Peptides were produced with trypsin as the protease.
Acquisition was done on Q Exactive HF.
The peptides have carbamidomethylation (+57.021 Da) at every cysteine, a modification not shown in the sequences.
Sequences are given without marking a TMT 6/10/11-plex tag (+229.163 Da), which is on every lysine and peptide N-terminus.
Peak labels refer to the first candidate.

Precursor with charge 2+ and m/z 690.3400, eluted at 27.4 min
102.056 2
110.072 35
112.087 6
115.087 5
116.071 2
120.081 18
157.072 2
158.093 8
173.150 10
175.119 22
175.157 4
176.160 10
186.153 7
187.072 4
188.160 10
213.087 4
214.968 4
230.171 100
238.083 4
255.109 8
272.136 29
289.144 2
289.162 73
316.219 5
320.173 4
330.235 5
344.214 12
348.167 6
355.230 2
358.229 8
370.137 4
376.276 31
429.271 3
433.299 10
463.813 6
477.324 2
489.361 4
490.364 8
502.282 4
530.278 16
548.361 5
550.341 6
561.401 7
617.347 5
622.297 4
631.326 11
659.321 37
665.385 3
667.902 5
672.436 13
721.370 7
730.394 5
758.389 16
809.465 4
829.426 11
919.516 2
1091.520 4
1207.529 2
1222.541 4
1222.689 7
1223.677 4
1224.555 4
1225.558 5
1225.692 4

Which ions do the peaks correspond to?
175.119 → y(1) +R
289.162 → y(2) +N
622.297 → y(5) +AFD
721.370 → y(6) +V
344.214 → b(1) +N
530.278 → b(3) +GE
659.321 → b(4) +E
758.389 → b(5) +V
829.426 → b(6) +A
1091.520 → b(8) +FD
158.093 → y(1)-NH3
272.136 → y(2)-NH3
316.219 → a(1)
502.282 → a(3)
631.326 → a(4)
730.394 → a(5)
102.056 → imm E
112.087 → imm R-NH3
120.081 → imm F
230.171 → cleaved tag

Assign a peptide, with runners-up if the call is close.
NGEEVAFDNR
Probability: 0.90